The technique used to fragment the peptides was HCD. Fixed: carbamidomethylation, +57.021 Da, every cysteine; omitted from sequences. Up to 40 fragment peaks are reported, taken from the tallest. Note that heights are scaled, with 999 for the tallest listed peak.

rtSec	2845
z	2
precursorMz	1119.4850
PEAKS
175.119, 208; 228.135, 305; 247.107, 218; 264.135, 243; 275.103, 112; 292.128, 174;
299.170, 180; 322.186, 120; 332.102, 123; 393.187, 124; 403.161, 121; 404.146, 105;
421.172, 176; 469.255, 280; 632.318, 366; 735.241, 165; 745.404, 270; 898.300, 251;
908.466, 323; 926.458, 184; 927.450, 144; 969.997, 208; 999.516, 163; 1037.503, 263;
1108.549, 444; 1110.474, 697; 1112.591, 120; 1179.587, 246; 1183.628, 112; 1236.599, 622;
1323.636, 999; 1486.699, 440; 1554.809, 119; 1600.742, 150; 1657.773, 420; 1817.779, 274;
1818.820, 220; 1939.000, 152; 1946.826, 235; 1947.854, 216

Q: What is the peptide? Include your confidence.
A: QYECGNYSGAAEYLYFFR
Confidence: near certain
Runners-up: n/a

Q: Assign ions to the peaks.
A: 175.12 y1; 322.19 y2; 469.26 y3; 632.32 y4; 745.40 y5; 908.47 y6; 1037.50 y7; 1108.55 y8; 1179.59 y9; 1236.60 y10; 1323.64 y11; 1486.70 y12; 1600.74 y13; 1657.77 y14; 1817.78 y15; 1946.83 y16; 292.13 b2; 421.17 b3; 275.10 b2-NH3; 403.16 b3-H2O; 404.15 b3-NH3; 735.24 b6-NH3; 898.30 b7-NH3; 264.14 a2; 1110.47 precursor-H2O^2; 332.10 internal CGN

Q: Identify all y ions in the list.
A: y1, y2, y3, y4, y5, y6, y7, y8, y9, y10, y11, y12, y13, y14, y15 and y16.

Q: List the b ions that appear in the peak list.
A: b2 and b3.

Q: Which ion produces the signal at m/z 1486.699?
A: The peak at m/z 1486.699 belongs to y12, i.e. the last 12 residues (YSGAAEYLYFFR), charge 1+.